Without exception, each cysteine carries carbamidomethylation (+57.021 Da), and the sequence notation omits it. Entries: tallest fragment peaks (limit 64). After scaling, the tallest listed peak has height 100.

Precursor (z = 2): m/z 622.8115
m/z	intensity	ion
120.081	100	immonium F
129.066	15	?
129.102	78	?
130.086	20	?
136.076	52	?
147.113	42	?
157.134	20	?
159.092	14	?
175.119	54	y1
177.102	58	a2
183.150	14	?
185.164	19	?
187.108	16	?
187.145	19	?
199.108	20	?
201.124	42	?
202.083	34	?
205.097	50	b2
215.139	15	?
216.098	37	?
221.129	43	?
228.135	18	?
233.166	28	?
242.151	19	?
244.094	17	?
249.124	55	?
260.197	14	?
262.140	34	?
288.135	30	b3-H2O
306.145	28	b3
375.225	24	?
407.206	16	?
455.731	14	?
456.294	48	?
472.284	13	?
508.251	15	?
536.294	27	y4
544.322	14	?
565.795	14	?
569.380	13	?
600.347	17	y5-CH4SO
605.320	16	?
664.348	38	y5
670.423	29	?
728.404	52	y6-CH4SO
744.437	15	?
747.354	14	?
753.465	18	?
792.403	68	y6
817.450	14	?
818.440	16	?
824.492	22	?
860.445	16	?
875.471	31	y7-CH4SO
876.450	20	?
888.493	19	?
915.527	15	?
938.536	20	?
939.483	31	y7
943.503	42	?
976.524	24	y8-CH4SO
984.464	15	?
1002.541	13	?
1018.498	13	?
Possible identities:
1. GFTFQQTM[Oxidation]IR - almost certain, 99%
Modifications: oxidation on M8
Molecular formula: C55H85N15O16S
Mass error: +5.2 ppm
Share of listed intensity explained: 34%
Cleavages seen: 6 of 9
Measured neutral mass: 1243.608 Da
Residues whose order the peaks leave open: G1-F2, T7-I9

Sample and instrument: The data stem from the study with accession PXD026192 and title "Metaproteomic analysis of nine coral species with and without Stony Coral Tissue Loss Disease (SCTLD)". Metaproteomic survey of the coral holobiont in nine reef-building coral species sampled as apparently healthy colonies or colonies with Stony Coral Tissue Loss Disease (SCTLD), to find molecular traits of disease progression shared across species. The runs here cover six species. The sample: organism: Colpophyllia natans; material: coral nubbin (tissue with skeleton). The protease used was trypsin. MS/MS acquired on Orbitrap Fusion Lumos.